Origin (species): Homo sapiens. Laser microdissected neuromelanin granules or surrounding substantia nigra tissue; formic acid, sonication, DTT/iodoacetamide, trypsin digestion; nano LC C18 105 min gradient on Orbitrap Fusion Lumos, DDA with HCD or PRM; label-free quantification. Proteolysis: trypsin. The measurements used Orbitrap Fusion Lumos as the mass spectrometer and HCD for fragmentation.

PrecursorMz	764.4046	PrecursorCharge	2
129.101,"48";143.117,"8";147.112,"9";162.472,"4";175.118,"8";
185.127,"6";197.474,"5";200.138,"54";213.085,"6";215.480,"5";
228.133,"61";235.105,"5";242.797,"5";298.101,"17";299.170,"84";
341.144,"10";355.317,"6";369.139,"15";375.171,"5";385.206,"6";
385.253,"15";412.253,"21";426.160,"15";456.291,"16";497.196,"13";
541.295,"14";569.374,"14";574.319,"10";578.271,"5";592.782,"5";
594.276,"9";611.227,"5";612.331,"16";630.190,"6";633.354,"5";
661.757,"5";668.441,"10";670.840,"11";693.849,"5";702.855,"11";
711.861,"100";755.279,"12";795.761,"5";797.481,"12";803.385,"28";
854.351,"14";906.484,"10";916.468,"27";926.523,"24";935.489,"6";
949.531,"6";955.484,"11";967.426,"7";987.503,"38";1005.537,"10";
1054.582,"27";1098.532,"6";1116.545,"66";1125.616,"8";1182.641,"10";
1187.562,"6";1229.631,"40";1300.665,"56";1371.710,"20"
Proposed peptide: [Carbamidomethyl]-VAAIEALNDGELQK
Conf.: 0.85
Alternatives: n/a
PTMs: carbamidomethylation on the N-terminus
Error: +0.4 ppm
Intensity explained: 54%
Backbone bonds with an ion: 9 of 13
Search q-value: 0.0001
Precursor neutral mass: 1526.795 Da
Residues the ladder does not order: N8-D9, G10-Q13
What each peak is:
129.10 → a1
147.11 → y1
185.13 → internal AI
200.14 → a2
228.13 → b2
299.17 → b3
385.21 → internal AAIE
412.25 → b4
541.30 → b5
574.32 → y5
612.33 → b6
803.39 → y7
916.47 → y8
987.50 → y9
1098.53 → y10-H2O
1116.55 → y10
1229.63 → y11
1300.67 → y12
1371.71 → y13